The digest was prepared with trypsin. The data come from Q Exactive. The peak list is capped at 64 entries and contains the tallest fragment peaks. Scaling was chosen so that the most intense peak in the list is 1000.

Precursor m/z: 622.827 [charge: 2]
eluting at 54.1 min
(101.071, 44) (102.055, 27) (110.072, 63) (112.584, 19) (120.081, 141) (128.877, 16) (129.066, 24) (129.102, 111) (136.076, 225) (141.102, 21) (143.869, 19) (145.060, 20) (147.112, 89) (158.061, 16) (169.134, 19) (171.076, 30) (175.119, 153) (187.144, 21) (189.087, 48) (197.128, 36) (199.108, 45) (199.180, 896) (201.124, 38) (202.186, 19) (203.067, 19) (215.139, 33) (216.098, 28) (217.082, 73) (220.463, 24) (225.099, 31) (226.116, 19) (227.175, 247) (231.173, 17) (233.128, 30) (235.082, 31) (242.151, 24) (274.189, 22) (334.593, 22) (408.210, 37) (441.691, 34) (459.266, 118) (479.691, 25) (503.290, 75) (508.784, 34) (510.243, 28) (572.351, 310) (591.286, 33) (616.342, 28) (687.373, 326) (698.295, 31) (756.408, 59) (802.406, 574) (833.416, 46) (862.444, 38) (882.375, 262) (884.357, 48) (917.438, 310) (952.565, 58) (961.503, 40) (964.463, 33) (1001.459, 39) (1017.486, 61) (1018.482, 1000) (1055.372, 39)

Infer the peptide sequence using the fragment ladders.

With m/z 622.827 and charge 2+, the precursor has a neutral mass of 1243.639 Da.

With water plus a proton (19.018) as the starting point, the y ladder from the C-terminus reads:
y1 175.119: +156.101 = R
y2 274.189: +99.070 = V
y4 459.266: +185.077 = a gap that may be A + N, or G + Q (this step gives no order)
y5 572.351: +113.085 = L/I
y6 687.373: +115.022 = D
y7 802.406: +115.033 = a mass that would fit D
y8 917.438: +115.032 = D
y9 1018.482: +101.044 = T
Final y -> MH+: 226.16 = a mass that would fit L/I + L/I

From these steps alone: <gap 226.16>TD<gap 115.033>DL<gap 185.077>VR. L stands for leucine or isoleucine, which have the same mass.

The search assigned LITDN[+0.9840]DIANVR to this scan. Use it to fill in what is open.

LI accounts for the 226.16 gap (calc. 226.168).
N[+0.9840] accounts for the 115.033 gap (calc. 115.027).
AN accounts for the 185.077 gap (calc. 185.080).
Whole peptide: calculated 1243.641 Da, measured 1243.639.

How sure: very high, 99%
Annotated peaks: 175.119 = y1, 187.144 = int. IT-CO, 189.087 = int. TD-CO, 197.128 = int. IT-H2O, 199.180 = a2, 215.139 = int. IT, 217.082 = int. TD, 227.175 = b2, 274.189 = y2, 459.266 = y4, 572.351 = y5, 687.373 = y6, 802.406 = y7, 917.438 = y8, 1001.459 = y9-NH3, 1018.482 = y9